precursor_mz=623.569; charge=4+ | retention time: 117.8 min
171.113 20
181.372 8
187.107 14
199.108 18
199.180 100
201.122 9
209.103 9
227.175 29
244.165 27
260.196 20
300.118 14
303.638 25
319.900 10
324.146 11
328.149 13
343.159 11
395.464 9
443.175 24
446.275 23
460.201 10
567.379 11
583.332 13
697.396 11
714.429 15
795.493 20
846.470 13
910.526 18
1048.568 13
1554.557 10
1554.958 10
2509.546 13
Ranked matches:
- LLPTEDQSFNDLAHDVIHWIK	90%
PTMs: none
Chemical formula: C114H171N29O34
Monoisotopic mass: 2490.2543 Da
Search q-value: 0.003
Neutral mass: 2490.247 Da
Residues the ladder does not order: P3-D15, V16-I17, I20-K21
Fragment matches: a2+ 199.18, b2+ 227.18, PTED internal 443.18, y3+ 446.28, PT-CO internal 171.11, y2+ 260.20, y6+ 795.49, PT internal 199.11, PTE internal 328.15, y4+ 583.33, NDL internal 343.16, HW internal 324.15, AH internal 209.10

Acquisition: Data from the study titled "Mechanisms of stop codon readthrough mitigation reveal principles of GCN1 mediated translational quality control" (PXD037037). Species in the dataset: Caenorhabditis elegans and Homo sapiens. Proteolysis: trypsin. MS instrument: Q Exactive HF | fragmentation: HCD.